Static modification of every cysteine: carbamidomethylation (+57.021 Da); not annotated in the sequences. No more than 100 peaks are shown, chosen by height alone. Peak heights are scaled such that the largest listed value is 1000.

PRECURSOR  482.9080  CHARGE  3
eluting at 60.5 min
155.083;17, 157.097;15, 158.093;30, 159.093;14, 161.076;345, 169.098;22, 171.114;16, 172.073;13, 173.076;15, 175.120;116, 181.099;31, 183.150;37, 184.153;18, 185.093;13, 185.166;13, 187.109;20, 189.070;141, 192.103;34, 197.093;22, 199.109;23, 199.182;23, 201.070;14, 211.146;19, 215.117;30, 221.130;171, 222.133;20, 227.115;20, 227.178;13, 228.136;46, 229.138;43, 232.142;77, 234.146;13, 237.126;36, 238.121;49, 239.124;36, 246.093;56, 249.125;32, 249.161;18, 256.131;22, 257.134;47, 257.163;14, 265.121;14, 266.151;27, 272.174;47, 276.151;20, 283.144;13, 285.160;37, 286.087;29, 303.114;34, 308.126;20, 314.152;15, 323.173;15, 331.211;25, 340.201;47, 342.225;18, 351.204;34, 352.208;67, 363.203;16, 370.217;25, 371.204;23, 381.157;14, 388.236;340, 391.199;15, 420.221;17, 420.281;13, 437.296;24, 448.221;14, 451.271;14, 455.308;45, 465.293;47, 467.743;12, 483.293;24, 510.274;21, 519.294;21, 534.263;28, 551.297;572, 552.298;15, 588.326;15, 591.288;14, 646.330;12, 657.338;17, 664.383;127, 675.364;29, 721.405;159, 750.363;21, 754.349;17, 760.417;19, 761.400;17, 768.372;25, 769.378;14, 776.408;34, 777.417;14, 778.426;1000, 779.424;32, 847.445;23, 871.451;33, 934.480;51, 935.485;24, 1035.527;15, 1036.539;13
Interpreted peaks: 175.12 is y1, 451.27 is y3, 588.33 is y4, 675.36 is y5, 776.41 is y6, 847.45 is y7, 934.48 is y8, 467.74 is y8++, 1035.53 is y9, 249.13 is b2, 158.09 is y1-NH3, 591.29 is y10-NH3++, 754.35 is b7-H2O, 221.13 is a2, 222.13 is a2 13C, 777.42 is y6 13C, 935.49 is y8 13C, 1036.54 is y9 13C
Sequence: TFYTSATSHYIR (confidence 90%)
Modifications: none; Chemical formula: C66H95N17O20; Calculated monoisotopic mass: 1445.6939 Da; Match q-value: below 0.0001; From protein: Transmembrane protein 53 (A0A8R2AN80); Residues: 223-234; Observed mass: 1445.702 Da

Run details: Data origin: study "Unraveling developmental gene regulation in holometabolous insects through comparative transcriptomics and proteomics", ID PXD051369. Sampled organism(s): Bombyx mori. Proteins were subjected to digestion with trypsin. Tandem mass spectra were obtained on Orbitrap Exploris 480 by means of HCD fragmentation.